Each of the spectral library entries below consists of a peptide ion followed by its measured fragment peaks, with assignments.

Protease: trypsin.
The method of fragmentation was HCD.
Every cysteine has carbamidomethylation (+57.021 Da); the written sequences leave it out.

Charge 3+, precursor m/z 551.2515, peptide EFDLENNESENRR
ion at 120.081, 33 (immonium F); ion at 175.119, 13 (y1); ion at 183.113, 3; ion at 186.091, 7; ion at 201.124, 22 (int(DL-28))
ion at 204.102, 4; ion at 215.139, 3; ion at 223.135, 4 (y3^2); ion at 229.118, 4 (int(DL)); ion at 230.078, 3
ion at 231.113, 46; ion at 249.124, 29 (a2); ion at 259.108, 21 (b2-18); ion at 263.103, 4 (int(FD)); ion at 331.173, 12 (y5^2)
ion at 341.109, 4; ion at 374.135, 13 (b3-18); ion at 395.695, 4 (y6^2); ion at 428.236, 6 (y3-17); ion at 444.202, 8 (y7-17^2)
ion at 445.263, 4 (y3); ion at 452.716, 100 (y7^2); ion at 487.227, 7 (int(SENR)); ion at 501.226, 5 (y8-17^2); ion at 501.718, 12
ion at 510.229, 78; ion at 557.278, 3 (y4-17); ion at 565.745, 24 (y9-17^2); ion at 574.260, 4 (y9^2); ion at 574.751, 72
ion at 631.293, 33; ion at 644.312, 9 (y5-17); ion at 679.800, 4 (y11-17^2); ion at 680.297, 7; ion at 688.319, 4 (y11^2)
ion at 688.806, 38; ion at 762.339, 4; ion at 773.356, 4 (y6-17); ion at 863.353, 3; ion at 1002.425, 3
Estimated probability: 0.99

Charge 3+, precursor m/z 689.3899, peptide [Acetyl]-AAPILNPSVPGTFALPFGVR
ion at 155.082, 14 (int(PG)); ion at 167.082, 10 (b2-18); ion at 175.119, 9 (y1); ion at 183.150, 27 (int(PI-28)); ion at 185.092, 11 (b2)
ion at 211.145, 18 (int(PI)); ion at 228.135, 11 (int(LN)); ion at 238.119, 14 (int(PGT-18)); ion at 256.129, 16 (int(PGT)); ion at 266.150, 10
ion at 281.125, 12; ion at 282.146, 24 (b3); ion at 288.169, 7 (y5^2); ion at 302.677, 9; ion at 324.230, 15 (int(PIL))
ion at 367.234, 8 (a4); ion at 395.228, 26 (b4); ion at 438.273, 42 (int(PILN)); ion at 456.224, 6; ion at 474.234, 11 (int(PGTFA))
ion at 478.279, 7 (y4); ion at 508.316, 9 (b5); ion at 509.312, 13; ion at 558.306, 10 (y5-17); ion at 572.318, 10 (y11-18^2)
ion at 575.331, 100 (y5); ion at 581.328, 15 (y11^2); ion at 587.317, 8 (int(PGTFAL)); ion at 604.346, 8 (b6-18); ion at 605.341, 8
ion at 622.359, 7 (b6); ion at 703.411, 7; ion at 721.424, 12; ion at 759.457, 32 (y7); ion at 906.523, 22 (y8)
ion at 1007.565, 10 (y9); ion at 1064.576, 14; ion at 1065.599, 9; ion at 1143.631, 10 (y11-18); ion at 1161.643, 61 (y11)
Estimated probability: 0.99

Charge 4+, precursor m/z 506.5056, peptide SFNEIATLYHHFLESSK
ion at 147.113, 22 (y1); ion at 187.107, 14; ion at 187.144, 16 (int(TL-28)); ion at 201.123, 13; ion at 207.113, 100 (a2)
ion at 215.139, 15 (int(TL)); ion at 216.098, 18 (int(NE-28)); ion at 226.082, 15 (int(NE-18)); ion at 233.165, 18; ion at 235.108, 19 (b2)
ion at 244.093, 23 (int(NE)); ion at 262.119, 11 (int(FN)); ion at 268.165, 16; ion at 301.130, 22 (int(YH)); ion at 321.177, 18 (y3)
ion at 329.200, 18; ion at 344.128, 11; ion at 475.289, 13; ion at 478.193, 13 (b4); ion at 492.751, 23 (y8^2)
ion at 546.325, 11; ion at 560.344, 13; ion at 563.302, 18 (y5); ion at 574.276, 16 (y9^2); ion at 585.290, 24
ion at 592.347, 12; ion at 630.828, 10 (y10^2); ion at 631.323, 13 (y10^2 13C); ion at 635.245, 17; ion at 657.396, 61
ion at 681.347, 17 (y11^2); ion at 681.849, 20 (y11^2 13C); ion at 707.861, 10 (y12-18^2); ion at 710.370, 23 (y6); ion at 716.865, 16 (y12^2)
ion at 717.368, 19 (y12^2 13C); ion at 720.339, 13; ion at 773.393, 12; ion at 847.429, 39 (y7); ion at 984.490, 12 (y8)
Estimated probability: 0.99

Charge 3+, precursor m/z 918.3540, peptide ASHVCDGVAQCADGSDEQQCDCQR
ion at 200.103, 21 (int(AQ)); ion at 232.075, 11 (int(CA)); ion at 269.125, 15; ion at 278.124, 12 (b5^2); ion at 296.136, 34 (b3)
ion at 303.178, 18 (y2); ion at 347.102, 18 (int(CAD)); ion at 395.205, 30 (b4); ion at 463.209, 68 (y3); ion at 547.740, 11
ion at 555.236, 13 (b5); ion at 578.236, 55 (y4); ion at 603.230, 13; ion at 670.261, 27 (b6); ion at 727.286, 52 (b7)
ion at 738.267, 89 (y5); ion at 740.264, 13 (y12-18^2); ion at 798.354, 38 (a8); ion at 826.354, 100 (b8); ion at 849.303, 20 (y6-17)
ion at 866.325, 74 (y6); ion at 897.389, 60 (b9); ion at 977.357, 23 (y7-17); ion at 994.383, 38 (y7); ion at 1025.444, 37 (b10)
ion at 1105.425, 15 (y8-18); ion at 1106.408, 11 (y8-17); ion at 1123.422, 37 (y8); ion at 1124.440, 18; ion at 1185.488, 13 (b11)
ion at 1238.457, 41 (y9); ion at 1256.516, 18 (b12); ion at 1325.492, 19 (y10); ion at 1371.535, 14 (b13); ion at 1382.516, 47 (y11)
ion at 1497.534, 36 (y12); ion at 1499.515, 12; ion at 1568.566, 20 (y13); ion at 1728.610, 13 (y14); ion at 1729.583, 19
Estimated probability: 0.99

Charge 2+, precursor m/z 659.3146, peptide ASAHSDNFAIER
ion at 101.072, 13; ion at 110.072, 100 (immonium H); ion at 120.081, 6 (immonium F); ion at 129.102, 12; ion at 131.082, 6 (a2)
ion at 136.076, 7; ion at 136.087, 5; ion at 147.113, 10; ion at 159.076, 7 (b2); ion at 164.082, 8
ion at 175.119, 29 (y1); ion at 181.109, 11 (int(AH-28)); ion at 185.165, 5; ion at 209.104, 16 (int(AH)); ion at 212.103, 7 (b3-18)
ion at 215.103, 8; ion at 215.139, 13 (int(IE-28)); ion at 218.151, 5; ion at 225.098, 6 (int(HS)); ion at 243.134, 8 (int(IE))
ion at 285.134, 7; ion at 321.166, 6; ion at 328.187, 11; ion at 339.178, 22 (a4); ion at 367.173, 16 (b4)
ion at 374.155, 10; ion at 535.757, 22 (y9-18^2); ion at 544.761, 43 (y9^2); ion at 571.268, 5 (y10-18^2); ion at 580.276, 7 (y10^2)
ion at 623.792, 5 (y11^2); ion at 635.352, 5 (y5); ion at 650.310, 14 (prec-18^2); ion at 669.390, 7; ion at 749.394, 17 (y6)
ion at 864.420, 23 (y7); ion at 934.434, 6 (y8-17); ion at 951.453, 77 (y8); ion at 953.448, 8; ion at 1088.508, 10 (y9)
Estimated probability: 0.99